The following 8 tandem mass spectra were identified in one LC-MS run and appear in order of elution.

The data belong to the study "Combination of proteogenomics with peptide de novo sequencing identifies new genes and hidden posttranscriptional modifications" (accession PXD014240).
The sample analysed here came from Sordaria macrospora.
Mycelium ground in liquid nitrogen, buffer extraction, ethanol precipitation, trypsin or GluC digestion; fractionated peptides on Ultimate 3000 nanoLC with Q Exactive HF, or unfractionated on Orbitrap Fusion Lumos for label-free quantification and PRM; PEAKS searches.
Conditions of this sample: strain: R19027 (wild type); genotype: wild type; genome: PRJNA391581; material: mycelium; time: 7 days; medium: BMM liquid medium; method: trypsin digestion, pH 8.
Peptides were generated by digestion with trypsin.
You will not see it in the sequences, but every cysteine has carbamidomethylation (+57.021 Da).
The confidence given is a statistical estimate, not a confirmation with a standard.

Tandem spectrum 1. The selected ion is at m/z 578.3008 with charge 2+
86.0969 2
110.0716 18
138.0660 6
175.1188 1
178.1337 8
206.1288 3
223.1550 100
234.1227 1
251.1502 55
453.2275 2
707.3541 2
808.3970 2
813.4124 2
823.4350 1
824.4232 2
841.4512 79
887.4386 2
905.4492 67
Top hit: HIPTNTVM[+15.9949]AR (prob. 0.90)
Modified residues: oxidation on M8 | Elemental formula: C48H82N16O15S | Error: +0.4 ppm | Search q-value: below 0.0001 | Source protein: MEK2 (mek2, A0A8S8ZHY0) | Residues whose order the peaks leave open: H1-I2, N5-A9
Fragment annotation: 223.1550: a(2), 841.4512: y(8)-CH4SO, 905.4492: y(8), 251.1502: b(2), 110.0716: immonium H, 887.4386: y(8)-H2O, 86.0969: immonium L/I, 453.2275: y(8)^2, 808.3970: y(7), 707.3541: y(6), 175.1188: y(1)

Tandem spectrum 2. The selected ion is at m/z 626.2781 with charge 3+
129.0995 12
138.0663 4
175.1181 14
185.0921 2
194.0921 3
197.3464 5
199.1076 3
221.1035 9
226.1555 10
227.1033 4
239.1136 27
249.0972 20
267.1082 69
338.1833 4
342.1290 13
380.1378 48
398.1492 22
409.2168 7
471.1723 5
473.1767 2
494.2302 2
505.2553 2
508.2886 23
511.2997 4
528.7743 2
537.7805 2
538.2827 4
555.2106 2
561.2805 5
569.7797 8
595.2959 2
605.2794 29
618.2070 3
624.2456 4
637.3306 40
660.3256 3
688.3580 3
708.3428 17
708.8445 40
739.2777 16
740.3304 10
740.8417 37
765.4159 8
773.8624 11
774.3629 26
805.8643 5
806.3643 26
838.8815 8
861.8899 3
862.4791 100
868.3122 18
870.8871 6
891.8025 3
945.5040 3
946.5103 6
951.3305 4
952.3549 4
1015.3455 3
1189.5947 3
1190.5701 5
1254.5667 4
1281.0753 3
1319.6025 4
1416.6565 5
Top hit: HEMPEDEM[+15.9949]PKEVAYR (prob. 0.99)
Modified residues: oxidation on M8 | Elemental formula: C79H121N21O28S2 | Error: -0.4 ppm | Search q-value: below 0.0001 | Source protein: Glutamate decarboxylase (SMACR_12755, A0A8S8ZNC3) | Residues whose order the peaks leave open: H1-E2, P4-E5
Fragment annotation: 862.4791: y(7), 267.1082: b(2), 380.1378: b(3)-H2O, 637.3306: y(5), 239.1136: a(2), 508.2886: y(4), 398.1492: b(3), 249.0972: b(2)-H2O, 868.3122: b(7), 708.3428: y(12)-CH4SO^2, 739.2777: b(6), 175.1181: y(1), 342.1290: internal PED, 773.8624: y(13)-CH4SO^2, 740.3304: y(12)^2, 226.1555: internal PK, 569.7797: y(9)^2, 765.4159: y(6), 409.2168: y(3), 471.1723: internal PEDE, 805.8643: y(13)^2, 227.1033: internal PE, 624.2456: b(5), 338.1833: y(2), 199.1076: internal PE-CO, 1015.3455: b(8), 618.2070: internal PEDEM[+15.9949], 537.7805: y(9)-CH4SO^2, 505.2553: y(8)^2

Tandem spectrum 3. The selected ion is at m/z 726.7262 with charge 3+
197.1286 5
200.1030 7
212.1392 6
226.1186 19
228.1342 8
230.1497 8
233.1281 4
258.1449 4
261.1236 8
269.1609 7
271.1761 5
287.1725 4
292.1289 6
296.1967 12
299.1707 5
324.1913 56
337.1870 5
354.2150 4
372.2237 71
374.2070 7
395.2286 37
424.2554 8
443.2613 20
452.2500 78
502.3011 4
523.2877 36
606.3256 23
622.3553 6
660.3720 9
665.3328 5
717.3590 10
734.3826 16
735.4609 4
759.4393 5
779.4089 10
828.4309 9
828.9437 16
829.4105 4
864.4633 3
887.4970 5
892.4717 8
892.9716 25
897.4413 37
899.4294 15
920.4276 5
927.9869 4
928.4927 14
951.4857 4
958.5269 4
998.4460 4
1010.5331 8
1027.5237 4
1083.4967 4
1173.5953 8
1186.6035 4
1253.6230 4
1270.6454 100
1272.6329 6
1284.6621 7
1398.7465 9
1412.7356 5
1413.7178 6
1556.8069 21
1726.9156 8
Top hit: [-17.0265]-QIVAGAVGTKPYIYQYAPQK (prob. 0.99)
Modified residues: cyclisation to pyroglutamate on the N-terminus | Elemental formula: C103H156N24O28 | Error: +2.1 ppm | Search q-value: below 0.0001 | Source protein: Survival factor 1 (SMACR_01812, A0A8S9A091) | Residues whose order the peaks leave open: Q1-V3, G8-T9, P18-K20
Fragment annotation: 1270.6454: y(10), 452.2500: b(5), 372.2237: y(3), 324.1913: b(3), 395.2286: b(4), 897.4413: y(7), 523.2877: b(6), 606.3256: y(5), 1556.8069: y(13), 443.2613: y(4), 226.1186: internal PQ, 734.3826: y(6), 296.1967: a(3), 717.3590: y(6)-NH3, 1398.7465: y(11), 424.2554: a(5), 892.4717: y(16)^2, 228.1342: internal VAG, 1726.9156: y(15), 230.1497: internal TK, 1173.5953: y(9), 1010.5331: y(8), 261.1236: internal PY, 269.1609: internal GTK-H2O, 200.1030: internal AGA, 374.2070: internal PYI, 292.1289: internal YQ, 212.1392: internal TK-H2O, 622.3553: b(7), 197.1286: a(2), 299.1707: internal VAGA, 665.3328: internal PYIYQ, 233.1281: internal PY-CO, 258.1449: y(2)-NH3, 287.1725: internal GTK, 354.2150: y(3)-H2O, 502.3011: internal KPYI, 927.9869: y(17)^2, 1253.6230: y(10)-NH3

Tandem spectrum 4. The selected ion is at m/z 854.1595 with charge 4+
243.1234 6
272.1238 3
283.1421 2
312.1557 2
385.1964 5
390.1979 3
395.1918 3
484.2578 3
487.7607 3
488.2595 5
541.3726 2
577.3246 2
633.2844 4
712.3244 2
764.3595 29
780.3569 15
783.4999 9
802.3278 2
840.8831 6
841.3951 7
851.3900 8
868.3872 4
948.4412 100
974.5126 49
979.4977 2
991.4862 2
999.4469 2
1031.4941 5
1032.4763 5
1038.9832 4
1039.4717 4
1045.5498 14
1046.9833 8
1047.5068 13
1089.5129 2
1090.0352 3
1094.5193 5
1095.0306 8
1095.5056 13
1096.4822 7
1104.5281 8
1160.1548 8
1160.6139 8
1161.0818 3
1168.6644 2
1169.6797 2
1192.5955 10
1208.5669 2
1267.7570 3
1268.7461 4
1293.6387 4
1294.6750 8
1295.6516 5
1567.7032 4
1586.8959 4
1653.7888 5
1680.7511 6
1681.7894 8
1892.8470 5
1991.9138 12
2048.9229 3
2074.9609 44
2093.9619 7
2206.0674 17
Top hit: GDVLMTNHPSYGGTHLPDVTLIM[+15.9949]PAFNEAGDK (prob. 0.90)
Modified residues: oxidation on M23 | Elemental formula: C149H229N39O49S2 | Error: +0.6 ppm | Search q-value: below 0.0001 | Source protein: 5-oxoprolinase (SMACR_03136, A0A8S8ZXX1) | Residues whose order the peaks leave open: G1-V3, L4-H8, P9-H15, P17-D18, I22-M23, N27-E28, G30-K32
Fragment annotation: 948.4412: y(9), 2074.9609: b(20)-H2O, 2206.0674: b(21), 780.3569: y(7), 1991.9138: b(19), 1095.0306: b(21)-NH3^2, 1046.9833: b(20)^2, 851.3900: y(8), 1680.7511: b(16), 840.8831: b(16)^2, 1094.5193: b(21)-H2O^2, 1032.4763: b(29)^3, 1892.8470: b(18), 1567.7032: b(15), 868.3872: b(8), 633.2844: y(6), 272.1238: b(3), 390.1979: y(4), 312.1557: internal PDV, 1208.5669: y(11)

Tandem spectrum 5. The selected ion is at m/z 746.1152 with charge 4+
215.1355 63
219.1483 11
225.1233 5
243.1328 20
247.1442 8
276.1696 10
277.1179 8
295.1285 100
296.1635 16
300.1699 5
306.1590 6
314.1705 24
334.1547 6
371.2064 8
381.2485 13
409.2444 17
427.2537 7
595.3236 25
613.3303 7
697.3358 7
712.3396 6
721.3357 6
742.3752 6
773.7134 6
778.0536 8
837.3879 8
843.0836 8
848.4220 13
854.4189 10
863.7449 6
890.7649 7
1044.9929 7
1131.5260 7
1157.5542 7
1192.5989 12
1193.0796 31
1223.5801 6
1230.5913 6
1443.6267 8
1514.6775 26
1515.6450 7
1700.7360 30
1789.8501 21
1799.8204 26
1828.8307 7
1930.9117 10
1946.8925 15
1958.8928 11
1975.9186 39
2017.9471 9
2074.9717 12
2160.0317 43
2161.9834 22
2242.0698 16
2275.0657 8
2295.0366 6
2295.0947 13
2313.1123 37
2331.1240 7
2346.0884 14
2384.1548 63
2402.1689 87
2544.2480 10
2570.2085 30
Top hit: EIALWFKPEELNQWNHHSAAWVFE (prob. 0.90)
Modified residues: none | Elemental formula: C142H193N35O37 | Error: +0.7 ppm | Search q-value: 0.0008 | Source protein: Nucleoside diphosphate kinase (SMACR_04392, A0A8S8ZKY4) | Residues whose order the peaks leave open: E1-I2, F6-A19, W21-V22, F23-E24
Fragment annotation: 295.1285: y(2), 2402.1689: b(20), 215.1355: a(2), 2384.1548: b(20)-H2O, 2313.1123: b(19)-H2O, 1193.0796: b(20)-NH3^2, 2570.2085: b(21)-H2O, 595.3236: b(5)-H2O, 314.1705: b(3), 243.1328: b(2), 409.2444: b(4)-H2O, 2242.0698: b(18)-H2O, 296.1635: b(3)-H2O, 219.1483: internal VF-CO, 276.1696: internal FK, 371.2064: internal ALW, 247.1442: internal VF, 277.1179: y(2)-H2O, 2331.1240: b(19), 1157.5542: b(19)-NH3^2, 427.2537: b(4), 613.3303: b(5), 306.1590: internal WF-CO, 334.1547: internal WF, 225.1233: b(2)-H2O, 300.1699: internal LW

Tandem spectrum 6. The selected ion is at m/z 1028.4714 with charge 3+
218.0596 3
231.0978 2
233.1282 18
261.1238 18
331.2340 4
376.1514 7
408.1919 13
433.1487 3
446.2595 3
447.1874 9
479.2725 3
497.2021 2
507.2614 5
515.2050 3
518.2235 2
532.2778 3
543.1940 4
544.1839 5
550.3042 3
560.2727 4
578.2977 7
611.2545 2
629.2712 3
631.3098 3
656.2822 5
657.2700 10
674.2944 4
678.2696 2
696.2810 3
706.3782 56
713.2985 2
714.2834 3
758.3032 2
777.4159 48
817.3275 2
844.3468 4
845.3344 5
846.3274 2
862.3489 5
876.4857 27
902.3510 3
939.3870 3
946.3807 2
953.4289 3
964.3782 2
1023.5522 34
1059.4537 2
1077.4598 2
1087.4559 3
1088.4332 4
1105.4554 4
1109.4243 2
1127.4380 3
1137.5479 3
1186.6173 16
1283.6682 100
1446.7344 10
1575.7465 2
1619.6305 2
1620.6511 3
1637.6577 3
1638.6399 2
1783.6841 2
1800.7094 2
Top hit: GCNTGALGMGWGSGTTEYPYFVAPYDALK (prob. 0.99)
Modified residues: only the fixed ones | Elemental formula: C139H199N33O43S2 | Error: +2.7 ppm | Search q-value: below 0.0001 | Source protein: Beta-glucosidase cel3A (SMACR_05638, A0A8S8ZIP8) | Residues whose order the peaks leave open: G1-C2, N3-T4, G5-L7, G8-M9, G10-W11, G12-E17, P24-Y25, A27-K29
Fragment annotation: 1283.6682: y(11), 706.3782: y(6), 777.4159: y(7), 1023.5522: y(9), 876.4857: y(8), 261.1238: internal YP, 233.1282: internal YP-CO, 1186.6173: y(10), 408.1919: internal PYF, 1446.7344: y(12), 657.2700: b(7)-NH3, 447.1874: internal APYD, 376.1514: internal PYD, 578.2977: internal PYFVA, 656.2822: b(7)-H2O, 544.1839: b(6)-NH3, 845.3344: b(9)-NH3, 507.2614: internal PYFV, 862.3489: b(9), 560.2727: internal PYDAL, 674.2944: b(7), 844.3468: b(9)-H2O, 1105.4554: b(11), 543.1940: b(6)-H2O, 331.2340: y(3), 1088.4332: b(11)-NH3, 446.2595: y(4), 218.0596: b(2), 902.3510: b(10)-NH3, 1087.4559: b(11)-H2O, 714.2834: b(8)-NH3, 1637.6577: b(17), 1620.6511: b(17)-NH3, 433.1487: b(4), 231.0978: internal TE, 1077.4598: a(11), 713.2985: b(8)-H2O

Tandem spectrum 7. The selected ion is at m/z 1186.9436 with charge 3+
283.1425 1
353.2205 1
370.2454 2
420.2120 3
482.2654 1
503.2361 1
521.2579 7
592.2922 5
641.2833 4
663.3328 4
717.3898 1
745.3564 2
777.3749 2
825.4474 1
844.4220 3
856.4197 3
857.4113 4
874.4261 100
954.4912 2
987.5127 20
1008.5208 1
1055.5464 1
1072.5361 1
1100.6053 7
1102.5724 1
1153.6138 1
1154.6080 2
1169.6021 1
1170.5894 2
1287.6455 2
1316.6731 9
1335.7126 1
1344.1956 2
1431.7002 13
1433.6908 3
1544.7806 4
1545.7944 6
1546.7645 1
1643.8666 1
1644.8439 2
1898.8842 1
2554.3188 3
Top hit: QKIETELETVCKDVLEVLDESLIPNAATGESK (prob. 0.90)
Modified residues: only the fixed ones | Elemental formula: C152H256N38O57S | Error: +1.9 ppm | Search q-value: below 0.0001 | Source protein: 14-3-3 domain-containing protein (SMACR_04577, A0A8S9A2I6) | Residues whose order the peaks leave open: Q1-I3, E4-E16, E20-S21, G29-K32
Fragment annotation: 874.4261: y(9), 987.5127: y(10), 1431.7002: y(14), 1316.6731: y(13), 521.2579: y(5), 1100.6053: y(11), 1545.7944: y(15) iso1, 592.2922: y(6), 1544.7806: y(15), 857.4113: y(9)-NH3, 663.3328: y(7), 420.2120: y(4), 2554.3188: b(22)-H2O, 856.4197: y(9)-H2O, 777.3749: y(8), 1154.6080: b(10)-NH3, 370.2454: b(3), 482.2654: b(4)-NH3, 1643.8666: y(16), 1153.6138: b(10)-H2O, 353.2205: b(3)-NH3, 283.1425: internal PNA

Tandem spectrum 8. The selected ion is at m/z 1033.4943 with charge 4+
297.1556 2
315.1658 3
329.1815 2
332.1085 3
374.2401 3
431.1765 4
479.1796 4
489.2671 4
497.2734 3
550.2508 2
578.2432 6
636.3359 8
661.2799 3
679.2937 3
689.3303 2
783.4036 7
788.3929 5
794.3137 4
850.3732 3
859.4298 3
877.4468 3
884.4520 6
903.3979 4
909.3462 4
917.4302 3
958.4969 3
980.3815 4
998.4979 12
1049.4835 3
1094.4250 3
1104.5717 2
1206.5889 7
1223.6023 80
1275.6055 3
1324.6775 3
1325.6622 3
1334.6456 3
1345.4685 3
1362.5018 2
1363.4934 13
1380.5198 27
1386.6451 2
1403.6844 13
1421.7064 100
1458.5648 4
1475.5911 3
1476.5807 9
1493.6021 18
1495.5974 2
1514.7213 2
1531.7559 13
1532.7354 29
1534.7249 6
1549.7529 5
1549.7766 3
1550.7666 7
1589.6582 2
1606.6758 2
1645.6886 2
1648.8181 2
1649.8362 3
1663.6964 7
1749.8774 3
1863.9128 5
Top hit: VSDEFTDDANNDGLLGLGFSSINTVQPTPQNTFFDNIK (prob. 0.99)
Modified residues: none | Elemental formula: C181H272N46O65 | Error: +2.1 ppm | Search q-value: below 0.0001 | Source protein: Peptidase A1 domain-containing protein (SMACR_00270, A0A8S9A7C2) | Residues whose order the peaks leave open: V1-E4, N11-G13, L17-I22, P27-T28, P29-Q30, N36-K38
Fragment annotation: 1421.7064: y(12), 1223.6023: y(10), 1532.7354: y(13)-NH3, 1380.5198: b(13), 1493.6021: b(14), 1363.4934: b(13)-NH3, 1531.7559: y(13)-H2O, 1403.6844: y(12)-H2O, 998.4979: y(8), 1476.5807: b(14)-NH3, 636.3359: y(5), 783.4036: y(6), 1550.7666: y(13) iso1, 1663.6964: b(16), 1206.5889: y(10)-NH3, 578.2432: b(5), 884.4520: y(7), 1549.7529: y(13), 1863.9128: y(16), 909.3462: b(8), 489.2671: y(4), 980.3815: b(9), 794.3137: b(7), 431.1765: b(4), 479.1796: internal SDEF, 1475.5911: b(14)-H2O, 1749.8774: y(15), 315.1658: internal SIN, 679.2937: b(6), 1094.4250: b(10), 374.2401: y(3), 332.1085: internal SDE, 661.2799: b(6)-H2O, 329.1815: internal INT, 1606.6758: b(15), 1648.8181: y(14), 1645.6886: b(16)-H2O, 550.2508: a(5), 1589.6582: b(15)-NH3, 1362.5018: b(13)-H2O, 297.1556: internal SIN-H2O